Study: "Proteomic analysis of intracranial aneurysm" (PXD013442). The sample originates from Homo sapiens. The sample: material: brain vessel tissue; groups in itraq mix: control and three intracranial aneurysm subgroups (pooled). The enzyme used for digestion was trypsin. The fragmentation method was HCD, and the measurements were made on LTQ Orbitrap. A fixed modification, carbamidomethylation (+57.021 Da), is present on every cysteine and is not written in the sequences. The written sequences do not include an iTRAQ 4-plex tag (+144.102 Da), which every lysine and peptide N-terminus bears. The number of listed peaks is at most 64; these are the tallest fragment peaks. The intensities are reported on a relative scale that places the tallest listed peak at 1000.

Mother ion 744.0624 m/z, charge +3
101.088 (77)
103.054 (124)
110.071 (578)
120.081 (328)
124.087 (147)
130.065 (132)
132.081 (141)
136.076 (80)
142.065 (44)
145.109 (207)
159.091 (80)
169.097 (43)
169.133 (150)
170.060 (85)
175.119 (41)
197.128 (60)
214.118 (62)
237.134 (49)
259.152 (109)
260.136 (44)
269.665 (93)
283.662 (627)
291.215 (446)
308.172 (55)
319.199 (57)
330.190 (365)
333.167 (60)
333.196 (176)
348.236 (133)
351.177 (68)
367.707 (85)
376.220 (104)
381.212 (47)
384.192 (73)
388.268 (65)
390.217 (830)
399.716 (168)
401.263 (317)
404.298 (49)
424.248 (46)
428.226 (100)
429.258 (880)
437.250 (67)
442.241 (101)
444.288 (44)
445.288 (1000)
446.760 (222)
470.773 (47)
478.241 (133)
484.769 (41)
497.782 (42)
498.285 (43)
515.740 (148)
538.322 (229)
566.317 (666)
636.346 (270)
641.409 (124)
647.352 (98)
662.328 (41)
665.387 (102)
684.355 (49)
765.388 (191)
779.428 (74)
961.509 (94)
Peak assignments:
- y1, 175.119
- y3, 437.250
- y5, 636.346
- y6, 765.388
- y8, 961.509
- b1, 259.152
- b2, 330.190
- b3, 429.258
- b4, 566.317
- b4(2+), 283.662
- b5, 665.387
- b5(2+), 333.196
- b6, 779.428
- b6(2+), 390.217
- b7(2+), 446.760
- b6-H2O(2+), 381.212
- a3, 401.263
- a4, 538.322
- int. PV-CO, 169.133
- int. PV, 197.128
- int. VN, 214.118
- int. VH, 237.134
- int. AVH, 308.172
- int. HVN, 351.177
- immonium H, 110.071
- immonium F, 120.081
- immonium Y, 136.076
- intact tag, 145.109
Peptide call: NAVHVNLFETPVEAQYVR (0.99)
Mods: only the fixed ones; Formula: C98[13C]3H156N27[15N]O29; Theoretical neutral mass: 2229.1664 Da; Backbone bonds with an ion: 12 of 17; Protein: Lactadherin (MFGE8, Q08431); Residues: 189-206; Taxon: Homo sapiens; Measured neutral mass: 2229.165 Da